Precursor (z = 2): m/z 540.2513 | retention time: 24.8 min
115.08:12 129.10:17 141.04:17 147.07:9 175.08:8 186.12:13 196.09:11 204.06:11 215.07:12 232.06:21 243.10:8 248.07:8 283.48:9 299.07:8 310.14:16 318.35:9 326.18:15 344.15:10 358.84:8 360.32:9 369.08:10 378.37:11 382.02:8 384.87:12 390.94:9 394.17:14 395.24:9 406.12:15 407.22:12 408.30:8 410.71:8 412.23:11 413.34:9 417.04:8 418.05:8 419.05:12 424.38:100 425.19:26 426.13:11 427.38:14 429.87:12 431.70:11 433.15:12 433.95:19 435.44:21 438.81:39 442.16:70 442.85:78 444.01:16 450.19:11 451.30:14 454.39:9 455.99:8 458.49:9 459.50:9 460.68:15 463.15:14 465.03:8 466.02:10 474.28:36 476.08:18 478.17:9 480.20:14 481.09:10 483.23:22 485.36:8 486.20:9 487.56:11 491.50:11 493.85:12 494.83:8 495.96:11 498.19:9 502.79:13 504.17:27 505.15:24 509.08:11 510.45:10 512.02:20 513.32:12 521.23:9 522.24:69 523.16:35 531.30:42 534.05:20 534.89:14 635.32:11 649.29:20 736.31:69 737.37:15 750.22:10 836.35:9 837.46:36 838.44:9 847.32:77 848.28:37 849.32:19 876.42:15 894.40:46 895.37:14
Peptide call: GGAGTSQDGTTK
Confidence: very strong
PTMs: none
Molecular formula: C41H70N14O20
Calculated mass: 1078.4891 Da
Precursor mass error: -1.0 ppm
Cleavages seen: 9 of 11
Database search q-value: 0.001
From protein: Nuclear RNA export factor 1 (Nxf1, Q99JX7)
Order taken from the database: G9-T10
Fragment matches: 147.07 (y1+); 248.07 (y2+); 406.12 (y4+); 521.23 (y5+); 649.29 (y6+); 736.31 (y7+); 837.46 (y8+); 894.40 (y9+); 115.08 (b2+); 186.12 (b3+); 243.10 (b4+); 344.15 (b5+); 129.10 (y1-H2O+); 326.18 (b5-H2O+); 215.07 (a4+); 531.30 (precursor-H2O++); 737.37 (y7+ iso1); 838.44 (y8+ iso1); 895.37 (y9+ iso1)

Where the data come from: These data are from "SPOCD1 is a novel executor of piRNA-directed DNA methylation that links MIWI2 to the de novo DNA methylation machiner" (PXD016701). Sample: Mus musculus. The sample: material: foetal testis; time: embryonic day 16.5; genotype: Spocd1 HA-tagged (Spocd1HA/+); treatment: benzonase; extract: anti-HA immunoprecipitation. Protease used: trypsin. Data were collected with HCD fragmentation on Orbitrap Fusion Lumos. Low-resolution MS/MS; allow 0.5 m/z on fragment masses.